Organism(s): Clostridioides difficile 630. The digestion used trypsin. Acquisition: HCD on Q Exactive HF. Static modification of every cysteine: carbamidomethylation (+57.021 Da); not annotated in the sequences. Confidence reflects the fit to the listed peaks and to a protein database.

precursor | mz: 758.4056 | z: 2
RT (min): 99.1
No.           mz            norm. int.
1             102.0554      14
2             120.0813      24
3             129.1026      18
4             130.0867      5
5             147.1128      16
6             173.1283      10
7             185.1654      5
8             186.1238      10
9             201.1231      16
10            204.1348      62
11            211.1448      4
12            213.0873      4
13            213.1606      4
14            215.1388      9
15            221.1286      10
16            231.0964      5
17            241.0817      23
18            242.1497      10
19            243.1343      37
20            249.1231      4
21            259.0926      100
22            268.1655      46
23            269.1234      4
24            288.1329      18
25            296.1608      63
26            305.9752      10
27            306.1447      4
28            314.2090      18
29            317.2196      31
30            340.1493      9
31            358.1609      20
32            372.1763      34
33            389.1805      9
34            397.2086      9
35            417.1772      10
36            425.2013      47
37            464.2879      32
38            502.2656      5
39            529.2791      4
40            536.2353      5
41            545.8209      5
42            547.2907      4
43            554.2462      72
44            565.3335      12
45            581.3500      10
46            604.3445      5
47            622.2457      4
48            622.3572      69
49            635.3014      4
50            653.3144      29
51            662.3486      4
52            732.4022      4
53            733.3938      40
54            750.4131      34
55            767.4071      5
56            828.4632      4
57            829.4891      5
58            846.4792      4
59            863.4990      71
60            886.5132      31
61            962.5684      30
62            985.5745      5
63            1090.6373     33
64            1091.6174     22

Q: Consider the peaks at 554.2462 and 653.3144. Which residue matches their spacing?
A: That is a gap of 99.0682, so it matches valine (V) (residue mass 99.0684).

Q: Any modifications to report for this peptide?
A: Yes. Reportable: cyclisation to pyroglutamate on the N-terminus.

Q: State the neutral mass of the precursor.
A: The calculation (m/z − 1.00728) × 2 returns 1514.797 Da.

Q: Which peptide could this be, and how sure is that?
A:
#1 (-17.03)-QAIEEVIQGTFLGK (99%)

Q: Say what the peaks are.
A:
259.0926	int EE
554.2462	b(5)
863.4990	y(8)
622.3572	y(6)
296.1608	b(3)
204.1348	y(2)
425.2013	b(4)
268.1655	a(3)
733.3938	y(7)-17
243.1343	int IE
750.4131	y(7)
372.1763	int IEE
464.2879	y(4)
317.2196	y(3)
962.5684	y(9)
653.3144	b(6)
120.0813	Imm-F
241.0817	int EE-18
1091.6174	y(10)
358.1609	int EEV
288.1329	int GTF-18
129.1026	y(1)-18
147.1128	y(1)
102.0554	Imm-E
565.3335	y(5)
221.1286	int TF-28
186.1238	y(2)-18
242.1497	int IQ
340.1493	int EEV-18
397.2086	a(4)
215.1388	int IE-28
604.3445	y(6)-18
130.0867	y(1)-17
536.2353	b(5)-18
185.1654	int VI-28
231.0964	int EE-28
732.4022	y(7)-18
306.1447	int GTF
635.3014	b(6)-18
213.1606	int VI
249.1231	int TF
846.4792	y(8)-17